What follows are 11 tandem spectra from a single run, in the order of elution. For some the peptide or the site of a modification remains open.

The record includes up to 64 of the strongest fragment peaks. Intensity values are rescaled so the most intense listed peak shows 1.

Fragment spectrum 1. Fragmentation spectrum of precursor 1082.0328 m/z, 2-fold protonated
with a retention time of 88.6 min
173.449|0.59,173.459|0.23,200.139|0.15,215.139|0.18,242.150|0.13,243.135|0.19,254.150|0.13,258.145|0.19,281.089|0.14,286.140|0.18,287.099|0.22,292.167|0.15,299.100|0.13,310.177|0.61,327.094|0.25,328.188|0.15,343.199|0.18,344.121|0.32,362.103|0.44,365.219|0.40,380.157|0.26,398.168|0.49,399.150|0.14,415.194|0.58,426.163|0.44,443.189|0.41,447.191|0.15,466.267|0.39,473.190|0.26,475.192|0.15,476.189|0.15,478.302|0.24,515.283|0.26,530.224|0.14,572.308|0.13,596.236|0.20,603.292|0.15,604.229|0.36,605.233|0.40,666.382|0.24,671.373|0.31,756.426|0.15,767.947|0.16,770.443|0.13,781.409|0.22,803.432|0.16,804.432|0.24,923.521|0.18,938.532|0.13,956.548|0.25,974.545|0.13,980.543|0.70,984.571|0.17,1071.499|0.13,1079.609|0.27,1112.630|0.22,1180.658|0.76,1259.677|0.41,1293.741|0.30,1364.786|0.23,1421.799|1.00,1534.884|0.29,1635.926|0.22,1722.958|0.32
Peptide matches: not identified

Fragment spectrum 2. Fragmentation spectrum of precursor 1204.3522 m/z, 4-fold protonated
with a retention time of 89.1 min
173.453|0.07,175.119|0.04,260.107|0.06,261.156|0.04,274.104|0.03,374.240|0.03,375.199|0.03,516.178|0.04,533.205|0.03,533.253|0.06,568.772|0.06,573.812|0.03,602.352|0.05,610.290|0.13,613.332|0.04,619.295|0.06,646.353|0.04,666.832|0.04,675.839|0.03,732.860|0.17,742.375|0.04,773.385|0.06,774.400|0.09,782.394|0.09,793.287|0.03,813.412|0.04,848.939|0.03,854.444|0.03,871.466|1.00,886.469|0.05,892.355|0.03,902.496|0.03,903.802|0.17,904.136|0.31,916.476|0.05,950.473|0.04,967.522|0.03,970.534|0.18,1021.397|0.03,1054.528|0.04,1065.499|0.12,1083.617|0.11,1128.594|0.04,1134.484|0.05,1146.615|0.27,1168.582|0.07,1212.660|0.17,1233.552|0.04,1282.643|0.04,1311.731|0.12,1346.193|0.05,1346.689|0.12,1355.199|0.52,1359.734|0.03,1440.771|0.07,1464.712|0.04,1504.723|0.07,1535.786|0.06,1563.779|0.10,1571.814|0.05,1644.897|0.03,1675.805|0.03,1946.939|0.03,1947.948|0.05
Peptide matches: unidentified

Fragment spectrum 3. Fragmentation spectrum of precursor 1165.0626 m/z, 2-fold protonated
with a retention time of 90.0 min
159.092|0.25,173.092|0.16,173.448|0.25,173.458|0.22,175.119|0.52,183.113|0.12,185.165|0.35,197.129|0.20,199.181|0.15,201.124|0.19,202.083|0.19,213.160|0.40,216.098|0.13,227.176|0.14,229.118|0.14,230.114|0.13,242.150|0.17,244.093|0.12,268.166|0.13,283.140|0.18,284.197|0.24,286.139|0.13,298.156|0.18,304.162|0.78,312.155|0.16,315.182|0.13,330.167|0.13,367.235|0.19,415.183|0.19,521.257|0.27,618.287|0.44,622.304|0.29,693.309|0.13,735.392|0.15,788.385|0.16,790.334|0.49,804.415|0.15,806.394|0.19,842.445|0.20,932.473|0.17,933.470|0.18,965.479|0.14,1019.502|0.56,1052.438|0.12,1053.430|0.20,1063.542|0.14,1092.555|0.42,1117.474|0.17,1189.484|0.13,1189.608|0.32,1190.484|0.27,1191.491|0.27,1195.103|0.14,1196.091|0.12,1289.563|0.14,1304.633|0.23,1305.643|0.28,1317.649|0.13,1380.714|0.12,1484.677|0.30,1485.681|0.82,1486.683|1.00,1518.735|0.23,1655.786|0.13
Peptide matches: no confident match
A peptide near this m/z would explain some peaks: WKEDLGIPVVHFDGDQADER, charge 2, m/z 1163.56; its peaks: y1 175.119; y2 304.162; b2 315.182; y5 618.287; y7 790.334; b7 842.445; y10 1189.484; y13 1484.677

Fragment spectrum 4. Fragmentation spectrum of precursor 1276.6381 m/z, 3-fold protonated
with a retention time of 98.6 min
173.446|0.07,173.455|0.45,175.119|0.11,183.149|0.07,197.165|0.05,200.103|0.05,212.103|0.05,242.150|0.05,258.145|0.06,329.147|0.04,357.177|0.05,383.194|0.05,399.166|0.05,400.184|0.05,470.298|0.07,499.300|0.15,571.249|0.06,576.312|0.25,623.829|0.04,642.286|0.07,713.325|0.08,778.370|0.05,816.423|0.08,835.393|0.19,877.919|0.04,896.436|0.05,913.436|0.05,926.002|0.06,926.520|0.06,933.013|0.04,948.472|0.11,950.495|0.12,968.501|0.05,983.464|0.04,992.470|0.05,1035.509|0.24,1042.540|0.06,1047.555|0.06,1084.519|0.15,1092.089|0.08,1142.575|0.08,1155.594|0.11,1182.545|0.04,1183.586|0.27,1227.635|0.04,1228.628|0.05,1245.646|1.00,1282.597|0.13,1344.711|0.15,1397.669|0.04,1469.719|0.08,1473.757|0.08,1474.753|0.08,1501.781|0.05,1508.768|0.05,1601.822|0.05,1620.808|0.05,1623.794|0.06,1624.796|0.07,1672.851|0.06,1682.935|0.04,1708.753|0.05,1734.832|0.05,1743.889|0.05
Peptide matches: not identified

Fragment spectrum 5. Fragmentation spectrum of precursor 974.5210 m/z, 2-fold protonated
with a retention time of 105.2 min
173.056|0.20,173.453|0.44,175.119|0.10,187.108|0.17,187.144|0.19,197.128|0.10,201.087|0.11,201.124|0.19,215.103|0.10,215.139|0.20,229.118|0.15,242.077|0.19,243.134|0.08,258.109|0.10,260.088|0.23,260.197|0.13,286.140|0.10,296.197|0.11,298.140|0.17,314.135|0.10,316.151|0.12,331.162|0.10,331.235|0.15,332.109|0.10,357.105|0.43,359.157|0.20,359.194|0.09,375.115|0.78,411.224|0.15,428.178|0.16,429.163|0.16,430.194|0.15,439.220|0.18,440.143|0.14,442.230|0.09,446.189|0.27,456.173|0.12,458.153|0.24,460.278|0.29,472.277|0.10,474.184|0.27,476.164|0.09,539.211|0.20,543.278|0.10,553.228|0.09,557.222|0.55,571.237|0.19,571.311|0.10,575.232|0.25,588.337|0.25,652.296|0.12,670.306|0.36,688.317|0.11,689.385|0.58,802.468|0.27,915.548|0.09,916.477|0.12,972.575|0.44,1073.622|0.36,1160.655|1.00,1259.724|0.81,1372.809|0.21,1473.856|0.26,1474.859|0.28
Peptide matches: no reliable match
A peptide near this m/z would explain some peaks: DGSDVTIVSTGLLTQEALK, charge 2, m/z 974.02; its peaks: b2 173.056; b3 260.088; y2 260.197; y3 331.235; b4 375.115; y4 460.278; b5 474.184; b6 575.232; y5 588.337; b7 688.317; y6 689.385; y7 802.468; y8 915.548; y9 972.575; y10 1073.622; y11 1160.655; y12 1259.724; y13 1372.809; y14 1473.856

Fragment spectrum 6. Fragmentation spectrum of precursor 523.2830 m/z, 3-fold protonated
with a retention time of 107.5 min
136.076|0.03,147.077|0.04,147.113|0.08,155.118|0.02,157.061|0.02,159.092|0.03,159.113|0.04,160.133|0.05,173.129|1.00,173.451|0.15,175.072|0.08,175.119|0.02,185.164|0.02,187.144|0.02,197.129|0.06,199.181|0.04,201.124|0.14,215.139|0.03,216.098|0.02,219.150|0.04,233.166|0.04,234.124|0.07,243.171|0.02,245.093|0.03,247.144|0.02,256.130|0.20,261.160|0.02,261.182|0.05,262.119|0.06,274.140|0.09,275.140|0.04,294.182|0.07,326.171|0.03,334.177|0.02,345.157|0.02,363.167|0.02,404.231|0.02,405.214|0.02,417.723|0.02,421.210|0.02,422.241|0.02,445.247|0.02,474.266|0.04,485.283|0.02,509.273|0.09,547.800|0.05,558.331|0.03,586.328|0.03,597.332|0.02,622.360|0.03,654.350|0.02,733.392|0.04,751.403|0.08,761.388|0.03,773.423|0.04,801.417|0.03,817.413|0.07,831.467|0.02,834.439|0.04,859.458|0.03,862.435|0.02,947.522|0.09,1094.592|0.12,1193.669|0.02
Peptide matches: none found

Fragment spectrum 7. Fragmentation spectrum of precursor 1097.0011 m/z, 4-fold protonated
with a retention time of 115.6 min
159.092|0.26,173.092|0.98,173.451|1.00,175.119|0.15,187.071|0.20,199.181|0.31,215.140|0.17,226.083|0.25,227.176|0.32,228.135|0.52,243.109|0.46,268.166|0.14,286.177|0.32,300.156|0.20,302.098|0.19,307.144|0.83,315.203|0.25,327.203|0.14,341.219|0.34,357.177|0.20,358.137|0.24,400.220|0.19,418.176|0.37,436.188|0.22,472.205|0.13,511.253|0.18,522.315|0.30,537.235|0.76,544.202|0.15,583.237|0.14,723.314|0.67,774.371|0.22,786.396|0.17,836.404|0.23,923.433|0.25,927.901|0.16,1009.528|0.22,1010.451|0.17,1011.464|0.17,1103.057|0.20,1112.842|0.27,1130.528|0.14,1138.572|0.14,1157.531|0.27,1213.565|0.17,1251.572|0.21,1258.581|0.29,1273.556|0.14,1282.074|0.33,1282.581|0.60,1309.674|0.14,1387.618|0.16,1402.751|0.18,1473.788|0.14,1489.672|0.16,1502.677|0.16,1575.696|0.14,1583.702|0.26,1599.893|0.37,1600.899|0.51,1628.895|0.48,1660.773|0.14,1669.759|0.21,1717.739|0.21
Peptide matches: none found

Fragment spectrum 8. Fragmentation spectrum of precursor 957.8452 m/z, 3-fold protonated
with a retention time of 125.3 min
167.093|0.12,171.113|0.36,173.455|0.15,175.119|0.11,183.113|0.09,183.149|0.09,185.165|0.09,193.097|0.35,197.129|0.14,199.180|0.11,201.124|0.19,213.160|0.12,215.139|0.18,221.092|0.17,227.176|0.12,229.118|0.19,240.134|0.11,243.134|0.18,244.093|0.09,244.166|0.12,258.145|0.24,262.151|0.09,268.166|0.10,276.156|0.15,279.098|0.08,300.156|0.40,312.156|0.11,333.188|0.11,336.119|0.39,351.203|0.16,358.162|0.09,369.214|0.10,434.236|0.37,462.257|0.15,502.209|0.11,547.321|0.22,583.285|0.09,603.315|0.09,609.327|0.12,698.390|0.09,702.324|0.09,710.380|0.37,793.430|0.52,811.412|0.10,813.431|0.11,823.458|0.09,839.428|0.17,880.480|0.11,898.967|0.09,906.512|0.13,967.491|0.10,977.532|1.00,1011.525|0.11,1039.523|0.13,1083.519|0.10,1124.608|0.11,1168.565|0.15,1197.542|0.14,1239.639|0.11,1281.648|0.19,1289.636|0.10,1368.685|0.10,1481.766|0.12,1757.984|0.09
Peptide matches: unknown
A peptide near this m/z would explain some peaks: VGDTVEVLITGLSEEEDDQEYITASR, charge 3, m/z 956.80; its peaks: y1 175.119; y2 262.151; y3 333.188; y4 434.236; y5 547.321; y6 710.380; b8 813.431; y7 839.428; y8 967.491; y10 1197.542

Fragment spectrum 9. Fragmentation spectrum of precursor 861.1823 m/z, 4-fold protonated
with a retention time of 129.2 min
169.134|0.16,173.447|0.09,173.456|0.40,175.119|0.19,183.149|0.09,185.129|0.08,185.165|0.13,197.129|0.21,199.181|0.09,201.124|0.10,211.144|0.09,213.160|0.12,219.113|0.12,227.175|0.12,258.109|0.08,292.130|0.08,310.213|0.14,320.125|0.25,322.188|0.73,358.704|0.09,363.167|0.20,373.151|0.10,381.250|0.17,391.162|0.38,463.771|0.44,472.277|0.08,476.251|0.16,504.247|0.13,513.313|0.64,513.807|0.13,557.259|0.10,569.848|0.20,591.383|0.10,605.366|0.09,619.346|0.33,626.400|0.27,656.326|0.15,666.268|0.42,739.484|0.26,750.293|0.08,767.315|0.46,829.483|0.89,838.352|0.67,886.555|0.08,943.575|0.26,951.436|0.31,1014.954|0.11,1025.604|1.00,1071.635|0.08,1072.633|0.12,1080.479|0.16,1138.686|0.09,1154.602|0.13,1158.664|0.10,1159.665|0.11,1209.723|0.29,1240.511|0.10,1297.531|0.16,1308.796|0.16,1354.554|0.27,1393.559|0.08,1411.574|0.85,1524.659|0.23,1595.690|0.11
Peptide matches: unknown

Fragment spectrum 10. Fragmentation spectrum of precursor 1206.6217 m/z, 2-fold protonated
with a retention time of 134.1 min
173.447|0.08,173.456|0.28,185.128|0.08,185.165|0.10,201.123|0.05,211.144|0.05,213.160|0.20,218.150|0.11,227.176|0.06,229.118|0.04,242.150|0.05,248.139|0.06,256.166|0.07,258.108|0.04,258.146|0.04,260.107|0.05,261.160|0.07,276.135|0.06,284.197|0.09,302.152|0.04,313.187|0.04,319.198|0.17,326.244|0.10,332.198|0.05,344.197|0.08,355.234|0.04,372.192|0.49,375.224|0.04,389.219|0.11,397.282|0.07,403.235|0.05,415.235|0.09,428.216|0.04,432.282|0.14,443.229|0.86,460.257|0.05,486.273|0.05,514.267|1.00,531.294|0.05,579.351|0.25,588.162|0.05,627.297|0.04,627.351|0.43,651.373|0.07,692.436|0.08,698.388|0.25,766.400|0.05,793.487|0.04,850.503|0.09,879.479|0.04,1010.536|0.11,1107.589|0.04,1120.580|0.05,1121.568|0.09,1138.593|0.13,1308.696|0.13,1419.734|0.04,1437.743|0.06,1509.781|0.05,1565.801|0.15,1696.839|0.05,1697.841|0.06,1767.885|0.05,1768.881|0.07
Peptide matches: unknown
A peptide near this m/z would explain some peaks: QFLAALAMGAEGIQC[+57.0215]GTIFLTAK, charge 2, m/z 1206.13; its peaks: y2 218.150; b2 276.135; y3 319.198; b3 389.219; y4 432.282; b4 460.257; b5 531.294; y5 579.351; y6 692.436; y7 793.487; y8 850.503; y9 1010.536; y10 1138.593; y12 1308.696; y13 1437.743; y15 1565.801; y16 1696.839; y17 1767.885

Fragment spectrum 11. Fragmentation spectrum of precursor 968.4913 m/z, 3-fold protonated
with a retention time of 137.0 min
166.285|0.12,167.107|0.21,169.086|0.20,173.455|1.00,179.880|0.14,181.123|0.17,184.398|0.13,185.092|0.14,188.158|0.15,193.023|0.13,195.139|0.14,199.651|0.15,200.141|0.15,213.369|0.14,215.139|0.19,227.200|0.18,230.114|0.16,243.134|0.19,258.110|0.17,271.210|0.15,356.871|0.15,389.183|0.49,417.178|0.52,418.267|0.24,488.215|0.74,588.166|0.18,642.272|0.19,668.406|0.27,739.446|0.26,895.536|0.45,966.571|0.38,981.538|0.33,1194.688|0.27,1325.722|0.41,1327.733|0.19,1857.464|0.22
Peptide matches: not identified

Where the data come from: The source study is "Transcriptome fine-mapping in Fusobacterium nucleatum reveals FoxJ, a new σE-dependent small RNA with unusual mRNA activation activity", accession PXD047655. Sample from Fusobacterium nucleatum subsp. nucleatum ATCC 23726. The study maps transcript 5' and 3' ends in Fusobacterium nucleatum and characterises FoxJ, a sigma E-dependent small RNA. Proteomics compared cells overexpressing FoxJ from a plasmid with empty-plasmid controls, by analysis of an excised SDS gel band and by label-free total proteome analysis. Recorded for this sample: strain: ATCC 23726; material: cells; genome: NZ_CP028109.1. Enzyme used for proteolysis: trypsin. Instrument = Orbitrap Fusion; fragmentation = HCD.